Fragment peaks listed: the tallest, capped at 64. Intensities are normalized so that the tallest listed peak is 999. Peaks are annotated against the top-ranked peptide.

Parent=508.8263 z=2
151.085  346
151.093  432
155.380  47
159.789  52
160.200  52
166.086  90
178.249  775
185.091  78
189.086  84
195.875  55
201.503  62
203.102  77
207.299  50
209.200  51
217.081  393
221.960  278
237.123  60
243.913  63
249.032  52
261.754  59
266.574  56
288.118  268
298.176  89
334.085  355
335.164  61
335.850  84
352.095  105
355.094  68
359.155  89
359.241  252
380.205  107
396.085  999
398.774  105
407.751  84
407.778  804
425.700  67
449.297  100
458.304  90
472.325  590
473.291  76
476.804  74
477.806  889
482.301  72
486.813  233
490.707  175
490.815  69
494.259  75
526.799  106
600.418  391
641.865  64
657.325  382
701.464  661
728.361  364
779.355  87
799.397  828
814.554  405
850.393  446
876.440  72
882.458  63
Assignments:
359.241,y3
472.325,y4
600.418,y5
701.464,y6
814.554,y7
407.778,y7^2
458.304,y8^2
203.102,b2
398.774,y7-H2O^2
449.297,y8-H2O^2
185.091,b2-H2O
298.176,b3-H2O
Match: TTLTKIALR
Confidence in the match: secure, 99%
Also possible: n/a
Precursor mass error: -0.9 ppm | Matched intensity: 28% | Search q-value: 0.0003 | Protein: Coatomer subunit beta (COPB1, P53618) | Taxon: Homo sapiens | Observed mass: 1015.638 Da
Apparently also in the isolation window: SEAAYKEAF, 2+, precursor 508.24. Ions: y1 166.086, b2 217.081, y2 237.123, b3 288.118, b4 359.155, y4 494.259, y5 657.325, y6 728.361, b7 779.355, y7 799.397, b8 850.393

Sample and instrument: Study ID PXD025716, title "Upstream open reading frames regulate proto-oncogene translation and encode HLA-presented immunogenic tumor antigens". The sample analysed here came from Homo sapiens. Recorded for this sample: material: CD34-enriched hematopoietic progenitor cells from mobilized blood; clinical group: benign (no hematological malignancy); extract: HLA class I peptides (W6/32 immunoaffinity); method: nano-LC-MS/MS, Orbitrap Fusion Lumos, CID, positive. The peptides were analyzed without enzymatic digestion. Dissociation method: CID.